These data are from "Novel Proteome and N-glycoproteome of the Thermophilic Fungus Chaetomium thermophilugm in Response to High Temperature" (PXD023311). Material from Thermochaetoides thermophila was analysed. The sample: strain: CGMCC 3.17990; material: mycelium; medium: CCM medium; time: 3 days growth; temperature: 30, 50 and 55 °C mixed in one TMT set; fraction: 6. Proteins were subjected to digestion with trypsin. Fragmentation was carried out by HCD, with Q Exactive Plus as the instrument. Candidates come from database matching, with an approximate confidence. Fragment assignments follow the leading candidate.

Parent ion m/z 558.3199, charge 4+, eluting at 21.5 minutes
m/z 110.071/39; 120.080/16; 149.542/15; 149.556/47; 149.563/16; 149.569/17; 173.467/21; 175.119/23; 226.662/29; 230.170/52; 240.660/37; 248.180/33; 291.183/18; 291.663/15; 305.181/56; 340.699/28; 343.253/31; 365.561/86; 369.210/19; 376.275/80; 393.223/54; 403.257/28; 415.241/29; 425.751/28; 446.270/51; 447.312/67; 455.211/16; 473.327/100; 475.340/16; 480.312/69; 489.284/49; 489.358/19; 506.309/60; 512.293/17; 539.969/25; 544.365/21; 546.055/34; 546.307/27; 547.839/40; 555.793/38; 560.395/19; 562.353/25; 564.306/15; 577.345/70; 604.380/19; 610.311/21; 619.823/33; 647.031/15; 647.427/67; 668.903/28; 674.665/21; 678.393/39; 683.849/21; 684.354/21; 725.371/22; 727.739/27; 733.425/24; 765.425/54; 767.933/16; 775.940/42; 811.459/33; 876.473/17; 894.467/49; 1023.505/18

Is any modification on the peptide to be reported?
Yes, namely a TMT 6/10/11-plex tag on the N-terminus and a TMT 6/10/11-plex tag on K6.

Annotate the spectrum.
ion	m/z
y1 +R	175.119
y3 +FA	393.223
y4 +L	506.309
y5 +A	577.345
y6 +T	678.393
y7 +S	765.425
y8 +E	894.467
y9 +E	1023.505
y12^2+ +GK(+229.16)L	775.940
y13^2+ +A	811.459
b1 +(+229.16)-L	343.253
b2 +H	480.312
b2^2+	240.660
b3^2+ +E	305.181
b4^2+ +A	340.699
b5^2+ +G	369.210
b6^2+ +K(+229.16)	547.839
b6^3+	365.561
b7^2+ +L	604.380
b7^3+	403.257
b8^2+ +E	668.903
b8^3+	446.270
b9^2+ +E	733.425
b9^3+	489.284
b10-H2O^2+	767.933
Imm-H	110.071
Imm-F	120.080
intact tag	230.170

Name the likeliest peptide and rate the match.
1. (+229.16)-LHEAGK(+229.16)LEESTALFAR (very strong)

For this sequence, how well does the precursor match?
The calculated m/z equals 558.3204; accordingly, the error equals -0.8 ppm.